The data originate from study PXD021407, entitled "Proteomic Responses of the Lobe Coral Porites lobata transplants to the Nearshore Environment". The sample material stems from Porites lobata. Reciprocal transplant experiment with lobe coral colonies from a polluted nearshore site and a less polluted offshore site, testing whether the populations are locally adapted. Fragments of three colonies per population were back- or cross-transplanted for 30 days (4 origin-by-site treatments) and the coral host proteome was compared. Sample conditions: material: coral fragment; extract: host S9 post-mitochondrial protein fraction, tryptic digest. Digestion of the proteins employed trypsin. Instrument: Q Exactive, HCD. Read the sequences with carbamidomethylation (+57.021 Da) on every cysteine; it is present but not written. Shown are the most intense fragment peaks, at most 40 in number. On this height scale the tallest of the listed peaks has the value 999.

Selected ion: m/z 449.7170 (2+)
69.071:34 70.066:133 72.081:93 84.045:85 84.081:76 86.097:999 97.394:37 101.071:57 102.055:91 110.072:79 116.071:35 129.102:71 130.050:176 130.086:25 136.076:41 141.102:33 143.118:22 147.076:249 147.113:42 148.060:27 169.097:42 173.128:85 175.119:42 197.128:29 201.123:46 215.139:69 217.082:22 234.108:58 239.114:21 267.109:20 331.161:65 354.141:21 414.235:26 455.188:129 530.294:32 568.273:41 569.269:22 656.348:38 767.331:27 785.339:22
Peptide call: ISEHTPSQ (firm)
Protein match: Fructose-bisphosphate aldolase (PLOB_00017641, A0ABN8NH48)
Protein's organism: Porites lobata
Termini: one end was not made by the enzyme
Peak identities: 70.066 = immonium P, 84.045 = immonium E-18, 86.097 = immonium L/I, 101.071 = immonium Q, 102.055 = immonium E, 110.072 = immonium H, 130.050 = y_1-17, 147.076 = y_1, 173.128 = a_2, 201.123 = b_2, 217.082 = y_2-17, 234.108 = y_2, 239.114 = internal-HT, 267.109 = internal-EH, 331.161 = y_3, 354.141 = internal-SEH, 455.188 = internal-SEHT, 568.273 = b_5, 569.269 = y_5, 767.331 = y_7-18, 785.339 = y_7